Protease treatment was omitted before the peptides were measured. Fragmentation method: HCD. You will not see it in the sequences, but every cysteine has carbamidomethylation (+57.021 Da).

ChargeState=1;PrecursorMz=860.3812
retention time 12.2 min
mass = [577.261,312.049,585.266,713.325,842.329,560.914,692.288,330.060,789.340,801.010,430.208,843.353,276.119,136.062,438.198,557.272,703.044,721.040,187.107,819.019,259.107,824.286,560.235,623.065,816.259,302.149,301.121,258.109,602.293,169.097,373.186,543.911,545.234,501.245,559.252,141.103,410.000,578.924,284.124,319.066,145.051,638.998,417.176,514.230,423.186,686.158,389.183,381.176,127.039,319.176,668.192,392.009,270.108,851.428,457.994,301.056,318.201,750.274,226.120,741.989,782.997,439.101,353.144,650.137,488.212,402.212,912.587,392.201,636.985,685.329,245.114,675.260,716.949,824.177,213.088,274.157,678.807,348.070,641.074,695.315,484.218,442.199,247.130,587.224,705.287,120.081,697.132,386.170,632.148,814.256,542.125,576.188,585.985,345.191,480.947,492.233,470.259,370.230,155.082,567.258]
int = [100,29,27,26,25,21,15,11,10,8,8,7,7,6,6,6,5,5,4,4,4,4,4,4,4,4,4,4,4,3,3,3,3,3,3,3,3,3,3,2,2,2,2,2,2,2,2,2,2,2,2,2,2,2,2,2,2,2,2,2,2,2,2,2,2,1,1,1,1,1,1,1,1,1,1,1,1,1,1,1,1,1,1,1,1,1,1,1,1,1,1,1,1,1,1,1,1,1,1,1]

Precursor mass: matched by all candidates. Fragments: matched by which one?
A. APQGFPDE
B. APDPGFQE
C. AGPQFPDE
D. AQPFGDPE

Best fit: B
Matched fragment ions of the b and y series: 5 for A, 11 for B, 4 for C and 5 for D.

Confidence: high
What each peak is: imm. F 120.081, a2 141.103, int. PG 155.082, b2 169.097, int. PD 213.088, y2-H2O 258.109, int. DPG 270.108, y2 276.119, b3 284.124, int. PGF 302.149, b4 381.176, int. DPGF 417.176, y3 423.186, int. PGFQ 430.208, b5 438.198, int. PDPGF 514.230, a6 557.272, y5-H2O 559.252, y5-NH3 560.235, b6-H2O 567.258, y5 577.261, b6 585.266, y6-NH3 675.260, a7 685.329, y6 692.288, b7-H2O 695.315, b7 713.325, y7 789.340, prec-NH3 843.353